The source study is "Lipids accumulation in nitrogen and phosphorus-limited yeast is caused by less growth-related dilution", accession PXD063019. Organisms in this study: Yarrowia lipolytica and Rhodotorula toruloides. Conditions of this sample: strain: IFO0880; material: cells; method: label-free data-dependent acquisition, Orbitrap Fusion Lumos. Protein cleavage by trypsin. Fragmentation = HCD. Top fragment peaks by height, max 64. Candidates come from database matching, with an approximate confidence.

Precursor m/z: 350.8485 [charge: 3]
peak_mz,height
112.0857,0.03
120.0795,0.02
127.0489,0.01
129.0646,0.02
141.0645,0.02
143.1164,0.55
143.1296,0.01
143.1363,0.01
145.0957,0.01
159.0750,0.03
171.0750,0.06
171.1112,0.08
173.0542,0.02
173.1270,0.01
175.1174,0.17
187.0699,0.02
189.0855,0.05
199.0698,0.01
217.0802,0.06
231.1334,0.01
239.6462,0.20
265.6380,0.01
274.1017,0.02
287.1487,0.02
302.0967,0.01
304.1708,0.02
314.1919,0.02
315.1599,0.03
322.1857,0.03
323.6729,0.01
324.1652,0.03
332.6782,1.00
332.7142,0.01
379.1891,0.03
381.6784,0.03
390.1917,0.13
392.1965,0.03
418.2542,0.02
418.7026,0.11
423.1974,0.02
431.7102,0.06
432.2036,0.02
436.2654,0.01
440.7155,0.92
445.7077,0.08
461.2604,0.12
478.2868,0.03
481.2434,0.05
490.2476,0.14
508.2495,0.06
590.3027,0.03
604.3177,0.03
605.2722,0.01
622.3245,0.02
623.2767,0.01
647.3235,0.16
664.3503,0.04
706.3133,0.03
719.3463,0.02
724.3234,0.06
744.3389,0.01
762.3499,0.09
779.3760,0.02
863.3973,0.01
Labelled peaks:
175.1174 y1 +R
478.2868 y3 +FR
239.6462 y3++
304.1708 y4++ +E
664.3503 y5 +G
332.6782 y5++
779.3760 y6 +D
390.1917 y6++
440.7155 y7++ +T
490.2476 y8++ +V
171.1112 b2 +AV
314.1919 y2-NH3
461.2604 y3-NH3
231.1334 y3-NH3++
590.3027 y4-NH3
647.3235 y5-NH3
323.6729 y5-H2O++
324.1652 y5-NH3++
762.3499 y6-NH3
381.6784 y6-NH3++
863.3973 y7-NH3
431.7102 y7-H2O++
432.2036 y7-NH3++
481.2434 y8-H2O++
143.1164 a2
159.0750 int(GE-CO)
173.0542 int(DG)
187.0699 int(GE)
189.0855 int(TD-CO)
199.0698 int(TD-H2O)
217.0802 int(TD)
274.1017 int(TDG)
302.0967 int(DGE)
112.0857 imm R-NH3
120.0795 imm F
Peptide call: AVTDGEFRR
Posterior probability: 99%
Modified residues: none
Elemental formula: C44H71N15O15
Error: -1.6 ppm
Measured neutral mass: 1049.524 Da